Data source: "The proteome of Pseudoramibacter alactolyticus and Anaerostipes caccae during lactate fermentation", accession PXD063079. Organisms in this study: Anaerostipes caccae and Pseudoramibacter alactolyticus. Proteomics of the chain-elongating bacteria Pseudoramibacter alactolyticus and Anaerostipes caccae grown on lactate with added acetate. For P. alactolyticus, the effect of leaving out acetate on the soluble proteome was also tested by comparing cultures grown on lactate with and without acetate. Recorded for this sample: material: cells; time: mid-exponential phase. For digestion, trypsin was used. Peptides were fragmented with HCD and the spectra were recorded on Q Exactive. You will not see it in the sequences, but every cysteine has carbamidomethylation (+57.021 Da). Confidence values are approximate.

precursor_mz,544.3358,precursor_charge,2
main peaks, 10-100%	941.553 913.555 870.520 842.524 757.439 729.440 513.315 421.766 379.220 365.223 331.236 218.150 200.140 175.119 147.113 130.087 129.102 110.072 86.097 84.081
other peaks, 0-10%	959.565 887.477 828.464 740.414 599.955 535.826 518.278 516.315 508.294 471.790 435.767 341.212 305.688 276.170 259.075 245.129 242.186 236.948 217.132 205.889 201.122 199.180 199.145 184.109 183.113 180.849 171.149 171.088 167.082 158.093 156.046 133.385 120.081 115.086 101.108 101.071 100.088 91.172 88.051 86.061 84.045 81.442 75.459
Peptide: KRVEPFIAK
Match confidence: 99%
Calculated mass: 1086.6550 Da; Precursor error: +1.9 ppm; Share of listed intensity explained: 74%; Backbone bonds with an ion: 6 of 8; From protein: Glycerol dehydrogenase (ANACAC_02454, B0MFB9); Organism: Anaerostipes caccae; Observed mass: 1086.657 Da; Order not shown by the fragments: R2-E4
Peaks accounted for: 129.10: y1-H2O, 86.10: imm. L/I, 84.08: imm. K-NH3, 147.11: y1, 218.15: y2, 757.44: b6, 842.52: a7, 870.52: b7, 130.09: y1-NH3, 941.55: b8, 379.22: b6++, 729.44: a6, 200.14: y2-H2O, 513.32: b4, 331.24: y3, 435.77: b7++, 120.08: imm. F, 84.05: imm. E-H2O, 245.13: int PF, 535.83: parent-NH3++, 959.57: y8, 740.41: b6-NH3, 305.69: b5++, 201.12: y2-NH3, 101.11: a1, 217.13: int PF-CO